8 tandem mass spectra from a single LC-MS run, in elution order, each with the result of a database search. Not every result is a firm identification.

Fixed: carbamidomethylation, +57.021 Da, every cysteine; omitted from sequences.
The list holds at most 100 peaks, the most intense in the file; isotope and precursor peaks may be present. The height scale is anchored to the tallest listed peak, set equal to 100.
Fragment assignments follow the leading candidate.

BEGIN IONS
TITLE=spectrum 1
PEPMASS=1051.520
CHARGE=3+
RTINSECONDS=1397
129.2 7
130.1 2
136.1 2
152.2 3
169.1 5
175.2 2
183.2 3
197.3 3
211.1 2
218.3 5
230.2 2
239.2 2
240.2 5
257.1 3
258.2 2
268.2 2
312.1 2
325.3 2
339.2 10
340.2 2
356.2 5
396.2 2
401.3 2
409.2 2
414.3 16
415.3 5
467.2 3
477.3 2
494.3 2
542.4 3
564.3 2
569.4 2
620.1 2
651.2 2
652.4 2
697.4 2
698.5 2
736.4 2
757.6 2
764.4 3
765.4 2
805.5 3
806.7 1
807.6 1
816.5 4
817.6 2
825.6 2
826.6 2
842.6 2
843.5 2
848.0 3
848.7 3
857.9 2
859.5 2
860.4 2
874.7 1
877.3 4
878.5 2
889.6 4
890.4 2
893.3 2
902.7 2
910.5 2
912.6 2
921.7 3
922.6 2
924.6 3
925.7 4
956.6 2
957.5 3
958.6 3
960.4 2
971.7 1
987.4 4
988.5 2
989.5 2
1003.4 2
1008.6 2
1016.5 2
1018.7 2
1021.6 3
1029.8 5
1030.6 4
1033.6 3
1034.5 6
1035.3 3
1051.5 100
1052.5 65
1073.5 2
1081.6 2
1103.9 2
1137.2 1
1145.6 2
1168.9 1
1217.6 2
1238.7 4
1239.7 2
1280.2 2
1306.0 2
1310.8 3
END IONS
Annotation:
414.3,y4
339.2,b3-NH3
129.2,y1-H2O
218.3,y2
415.3,y4 13C
356.2,b3
542.4,y5
848.7,b14++
957.5,b16++
1310.8,y12
826.6,y15++
211.1,b2-NH3
564.3,b5-NH3
136.1,immonium Y
ID: QVQQPVMDRYQQHGM[Oxidation]APLTQ[Deamidated]EQKPVAK (about even); or QVQQPVMDRYQQHGM[Oxidation]APLTQEQ[Deamidated]KPVAK (less likely); or QVQQPVMDRYQQ[Deamidated]HGM[Oxidation]APLTQEQKPVAK (less likely); or Q[Deamidated]VQQPVMDRYQQHGM[Oxidation]APLTQEQKPVAK (less likely)
The peaks do not settle the modification site.

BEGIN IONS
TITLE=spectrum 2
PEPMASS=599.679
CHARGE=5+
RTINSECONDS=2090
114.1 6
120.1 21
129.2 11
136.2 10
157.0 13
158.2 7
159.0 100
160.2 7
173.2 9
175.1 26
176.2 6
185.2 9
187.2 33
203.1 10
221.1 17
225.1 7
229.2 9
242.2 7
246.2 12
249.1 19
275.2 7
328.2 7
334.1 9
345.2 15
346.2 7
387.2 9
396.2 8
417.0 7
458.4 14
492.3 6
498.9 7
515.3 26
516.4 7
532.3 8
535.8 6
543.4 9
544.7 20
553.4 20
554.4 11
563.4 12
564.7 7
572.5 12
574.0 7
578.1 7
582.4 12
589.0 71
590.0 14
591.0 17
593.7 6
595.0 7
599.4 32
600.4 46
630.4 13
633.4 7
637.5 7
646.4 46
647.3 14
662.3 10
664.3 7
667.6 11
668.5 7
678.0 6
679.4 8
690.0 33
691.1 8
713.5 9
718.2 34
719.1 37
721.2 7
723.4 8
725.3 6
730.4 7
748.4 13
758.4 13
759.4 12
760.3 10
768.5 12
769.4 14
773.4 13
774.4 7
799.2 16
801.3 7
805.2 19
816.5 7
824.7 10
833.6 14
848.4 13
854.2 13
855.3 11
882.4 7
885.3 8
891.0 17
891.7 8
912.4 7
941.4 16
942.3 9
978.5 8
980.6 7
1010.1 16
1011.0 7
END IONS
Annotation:
159.0,a2
589.0,y10++
646.4,y11++
718.2,y13++
690.0,y12++
187.2,b2
175.1,y1
515.3,y5
120.1,immonium F
553.4,y9++
805.2,y22+++
891.0,y16++
1010.1,y18++
941.4,y17++
345.2,y3
833.6,y15++
458.4,y4
157.0,y1-H2O
630.4,y6
246.2,y2
582.4,b5
229.2,y2-NH3
173.2,y3++
334.1,b3
516.4,y5 13C
328.2,y3-NH3
ID: SVM[Oxidation]TFGISHHTDETGSDAW[Trp->Kynurenin]REDGLVAR (highly likely)

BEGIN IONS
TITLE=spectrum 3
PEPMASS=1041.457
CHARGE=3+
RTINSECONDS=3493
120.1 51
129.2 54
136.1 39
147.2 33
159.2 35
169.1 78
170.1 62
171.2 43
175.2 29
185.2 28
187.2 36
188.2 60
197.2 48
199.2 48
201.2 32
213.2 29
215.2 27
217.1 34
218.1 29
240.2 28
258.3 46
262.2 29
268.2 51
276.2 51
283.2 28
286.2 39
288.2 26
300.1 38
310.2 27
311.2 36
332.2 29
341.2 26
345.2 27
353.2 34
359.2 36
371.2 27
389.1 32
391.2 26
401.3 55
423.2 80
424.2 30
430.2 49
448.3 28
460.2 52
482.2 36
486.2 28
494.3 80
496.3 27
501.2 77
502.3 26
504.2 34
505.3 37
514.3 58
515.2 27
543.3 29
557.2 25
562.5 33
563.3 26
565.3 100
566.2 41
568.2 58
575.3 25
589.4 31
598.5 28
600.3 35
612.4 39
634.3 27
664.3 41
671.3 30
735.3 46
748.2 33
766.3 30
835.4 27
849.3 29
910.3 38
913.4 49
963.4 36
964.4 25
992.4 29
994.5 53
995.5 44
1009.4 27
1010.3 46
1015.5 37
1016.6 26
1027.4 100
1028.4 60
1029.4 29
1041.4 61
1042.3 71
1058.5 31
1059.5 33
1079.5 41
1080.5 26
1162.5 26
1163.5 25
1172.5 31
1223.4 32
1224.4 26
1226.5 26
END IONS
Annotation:
565.3,y5
1027.4,b9
423.2,y3
494.3,y4
1028.4,b9 13C
568.2,b5
276.2,y2
120.1,immonium F
913.4,b8 or b17++
735.3,y7
1079.5,y10
664.3,y6
566.2,y5 13C
147.2,y1
1223.4,b11
424.2,y3 13C
766.3,b7
992.4,y9
283.2,y5++
1009.4,b9-H2O
1226.5,y11
1080.5,y10 13C
1224.4,b11 13C
ID: M[Dioxidation]GTMDPTFNPVITDDSAAFSEQAVAAM[Oxidation]EK (about even); or MGTM[Dioxidation]DPTFNPVITDDSAAFSEQAVAAM[Oxidation]EK (less likely)
The peaks do not settle the modification site.

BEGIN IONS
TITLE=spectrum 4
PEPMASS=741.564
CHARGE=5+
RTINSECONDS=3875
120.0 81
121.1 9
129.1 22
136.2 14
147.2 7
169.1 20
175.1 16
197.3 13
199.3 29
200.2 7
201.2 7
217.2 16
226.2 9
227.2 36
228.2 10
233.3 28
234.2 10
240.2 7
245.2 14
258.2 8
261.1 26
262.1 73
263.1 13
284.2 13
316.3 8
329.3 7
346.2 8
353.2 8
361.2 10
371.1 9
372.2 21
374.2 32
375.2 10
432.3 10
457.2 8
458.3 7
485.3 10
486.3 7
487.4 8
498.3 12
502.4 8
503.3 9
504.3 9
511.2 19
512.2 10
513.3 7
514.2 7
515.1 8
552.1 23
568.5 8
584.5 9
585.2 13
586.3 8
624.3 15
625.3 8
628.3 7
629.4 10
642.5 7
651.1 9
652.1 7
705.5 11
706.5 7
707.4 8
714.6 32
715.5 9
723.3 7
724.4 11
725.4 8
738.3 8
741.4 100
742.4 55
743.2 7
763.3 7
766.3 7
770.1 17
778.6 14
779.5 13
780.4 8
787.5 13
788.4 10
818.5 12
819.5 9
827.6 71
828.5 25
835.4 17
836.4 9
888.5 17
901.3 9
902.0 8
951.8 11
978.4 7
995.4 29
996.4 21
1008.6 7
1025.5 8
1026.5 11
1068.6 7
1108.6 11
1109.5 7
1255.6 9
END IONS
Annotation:
120.0,immonium F
262.1,b2
827.6,y14++
714.6,y12++
374.2,y3
511.2,y4
888.5,y7
175.1,y1
624.3,y5
136.2,immonium Y
787.5,y6
375.2,y3 13C
361.2,b3
625.3,y5 13C
1025.5,y8
642.5,y10++
ID: FNVPVSDADIEKLPYITFPEGSEEHTYLHAQR with an M+1 precursor (less likely); or FNVPVSDADIEKLPYITFPEGSEEHTYLHAQ[Deamidated]R (less likely)
A deamidated peptide is hard to tell from a heavier isotope of the unmodified one.

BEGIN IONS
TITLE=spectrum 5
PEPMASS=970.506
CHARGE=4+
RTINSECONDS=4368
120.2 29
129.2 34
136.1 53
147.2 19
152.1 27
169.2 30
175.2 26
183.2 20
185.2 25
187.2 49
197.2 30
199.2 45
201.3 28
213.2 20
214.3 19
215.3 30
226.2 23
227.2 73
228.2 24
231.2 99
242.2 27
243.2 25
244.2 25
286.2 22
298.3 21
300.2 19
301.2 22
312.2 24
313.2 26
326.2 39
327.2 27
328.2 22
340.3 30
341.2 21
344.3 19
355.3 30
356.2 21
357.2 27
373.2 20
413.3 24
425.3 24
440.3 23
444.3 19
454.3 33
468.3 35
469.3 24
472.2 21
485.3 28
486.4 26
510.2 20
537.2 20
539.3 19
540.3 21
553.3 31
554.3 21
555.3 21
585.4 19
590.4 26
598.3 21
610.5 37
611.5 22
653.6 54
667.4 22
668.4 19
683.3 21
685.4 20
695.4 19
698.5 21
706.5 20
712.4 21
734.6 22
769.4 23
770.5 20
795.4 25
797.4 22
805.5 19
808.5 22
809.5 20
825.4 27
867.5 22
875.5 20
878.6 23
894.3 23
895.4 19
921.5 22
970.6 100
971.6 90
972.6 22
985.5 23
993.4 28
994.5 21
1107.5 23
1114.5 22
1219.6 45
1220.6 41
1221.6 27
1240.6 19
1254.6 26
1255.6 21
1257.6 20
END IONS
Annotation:
1219.6,y10
1220.6,y10 13C
610.5,y10++
468.3,b5-NH3
129.2,b2 or y1-H2O
454.3,y3
553.3,y4
120.2,immonium F
485.3,b5
825.4,b8
242.2,b3
795.4,y6
894.3,y7
808.5,b8-NH3
712.4,b7
598.3,b6
695.4,b7-NH3
147.2,y1
ID: AGLNEINLPELQAGSSIM[Oxidation]PAKVN[Deamidated]PVVPEVVNQVCFK (less likely); or AGLNEINLPELQ[Deamidated]AGSSIM[Oxidation]PAKVNPVVPEVVNQVCFK (less likely); or AGLNEINLPELQAGSSIM[Oxidation]PAKVNPVVPEVVNQVCFK with an M+1 precursor (less likely)

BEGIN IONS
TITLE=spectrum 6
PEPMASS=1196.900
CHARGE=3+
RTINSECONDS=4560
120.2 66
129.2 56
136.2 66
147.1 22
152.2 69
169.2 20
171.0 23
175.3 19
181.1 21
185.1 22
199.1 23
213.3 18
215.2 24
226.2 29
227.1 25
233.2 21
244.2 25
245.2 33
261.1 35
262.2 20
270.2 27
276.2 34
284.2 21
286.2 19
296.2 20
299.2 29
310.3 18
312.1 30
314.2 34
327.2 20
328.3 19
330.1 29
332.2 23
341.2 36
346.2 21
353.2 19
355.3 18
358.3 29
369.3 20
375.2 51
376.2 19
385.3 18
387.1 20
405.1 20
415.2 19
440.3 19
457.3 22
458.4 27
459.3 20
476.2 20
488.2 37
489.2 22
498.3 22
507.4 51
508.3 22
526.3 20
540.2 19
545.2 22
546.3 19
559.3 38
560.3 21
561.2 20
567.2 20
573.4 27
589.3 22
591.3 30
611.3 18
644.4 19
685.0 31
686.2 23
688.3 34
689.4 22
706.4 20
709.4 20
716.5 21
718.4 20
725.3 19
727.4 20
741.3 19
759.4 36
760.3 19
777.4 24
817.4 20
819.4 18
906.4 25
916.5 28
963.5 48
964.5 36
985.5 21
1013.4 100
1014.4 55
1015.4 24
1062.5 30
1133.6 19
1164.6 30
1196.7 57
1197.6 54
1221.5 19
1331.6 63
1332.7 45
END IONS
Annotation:
120.2,immonium F
1331.6,y13
129.2,y1-H2O
375.2,y3
963.5,y9
1332.7,y13 13C
559.3,y5
488.2,y4
964.5,y9 13C
759.4,y7
261.1,y2
688.3,y6
685.0,b11++
1062.5,y10
226.2,b2
906.4,y8
147.1,y1
498.3,a5
716.5,b6
817.4,b7
526.3,b5
760.3,y7 13C
741.3,y7-H2O or b12++
1133.6,y11
376.2,y3 13C
1221.5,b10
611.3,b10++
ID: KPVNSW[Trp->Kynurenin]TCEDFLAVDESFQPTAVGFAEALNNK (highly likely)

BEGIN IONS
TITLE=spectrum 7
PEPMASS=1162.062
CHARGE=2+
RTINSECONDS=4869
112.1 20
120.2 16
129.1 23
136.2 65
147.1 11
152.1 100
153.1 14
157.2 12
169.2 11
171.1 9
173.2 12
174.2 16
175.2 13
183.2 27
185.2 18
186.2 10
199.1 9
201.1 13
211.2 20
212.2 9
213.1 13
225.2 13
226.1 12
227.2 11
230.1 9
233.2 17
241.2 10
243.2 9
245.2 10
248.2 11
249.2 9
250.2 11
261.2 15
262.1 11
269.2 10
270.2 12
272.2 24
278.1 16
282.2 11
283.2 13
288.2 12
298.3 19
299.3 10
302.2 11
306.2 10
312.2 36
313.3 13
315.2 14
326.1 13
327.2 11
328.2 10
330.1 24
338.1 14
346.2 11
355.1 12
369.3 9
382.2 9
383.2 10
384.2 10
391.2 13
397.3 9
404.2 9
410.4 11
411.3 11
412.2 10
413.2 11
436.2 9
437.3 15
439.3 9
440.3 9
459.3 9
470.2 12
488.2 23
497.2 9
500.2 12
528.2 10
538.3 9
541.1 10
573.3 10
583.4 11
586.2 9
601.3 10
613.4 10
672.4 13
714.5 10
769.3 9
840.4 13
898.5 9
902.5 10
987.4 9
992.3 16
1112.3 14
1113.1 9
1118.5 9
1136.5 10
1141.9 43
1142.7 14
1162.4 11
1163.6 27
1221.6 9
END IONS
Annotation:
136.2,immonium Y
437.3,b4
338.1,b3
840.4,b8
225.2,b2
1221.6,b11
538.3,b5
769.3,b7
987.4,b9
898.5,y8-H2O
ID: SHLVTCAAM[Oxidation]YAAIPLSWLATE with an M+2 precursor (about even)

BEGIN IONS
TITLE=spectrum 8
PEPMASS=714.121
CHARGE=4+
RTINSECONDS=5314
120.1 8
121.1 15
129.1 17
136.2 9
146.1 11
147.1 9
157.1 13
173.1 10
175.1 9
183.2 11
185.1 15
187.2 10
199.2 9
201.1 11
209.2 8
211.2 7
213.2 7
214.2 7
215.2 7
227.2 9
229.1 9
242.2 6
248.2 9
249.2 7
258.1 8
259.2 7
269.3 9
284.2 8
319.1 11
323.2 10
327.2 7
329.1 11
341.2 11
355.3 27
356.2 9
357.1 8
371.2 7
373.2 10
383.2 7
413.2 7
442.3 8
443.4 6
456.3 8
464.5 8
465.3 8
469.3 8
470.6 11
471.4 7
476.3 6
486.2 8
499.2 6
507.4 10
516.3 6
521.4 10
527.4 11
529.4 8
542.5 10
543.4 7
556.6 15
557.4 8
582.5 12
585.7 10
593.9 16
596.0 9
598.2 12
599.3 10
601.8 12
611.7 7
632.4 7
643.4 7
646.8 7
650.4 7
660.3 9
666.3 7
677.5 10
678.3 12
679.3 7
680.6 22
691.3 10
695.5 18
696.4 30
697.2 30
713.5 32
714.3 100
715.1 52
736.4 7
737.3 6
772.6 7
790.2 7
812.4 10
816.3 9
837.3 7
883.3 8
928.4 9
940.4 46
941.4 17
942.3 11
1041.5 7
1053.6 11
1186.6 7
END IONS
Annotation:
940.4,y9
697.2,y6
680.6,b12++
941.4,y9 13C
157.1,y1-H2O
598.2,y5
1053.6,y10
329.1,y3-H2O
173.1,b3++
691.3,y13++
812.4,y7
521.4,b9++
928.4,b8
175.1,y1
883.3,y8
258.1,y2-H2O
772.6,b14++
1041.5,b9
ID: DKTDRIQALAGW[Trp->Kynurenin]IAEQIGADVNHATR (highly likely)

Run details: organism=Escherichia coli. Overnight Mueller-Hinton II broth cultures pelleted; lysis in deoxycholate buffer with heat and sonication, reduction, alkylation, acetone precipitation, trypsin digestion; nano-LC C18 90-min gradient, Orbitrap Fusion Lumos DDA, HCD with ion trap MS/MS. Experimental condition: material: cell pellet; medium: Mueller-Hinton II broth; time: overnight culture. Digest: trypsin. The measurements used Orbitrap Fusion Lumos as the mass spectrometer and HCD for fragmentation. The fragment scans are low resolution (about ±0.5 m/z).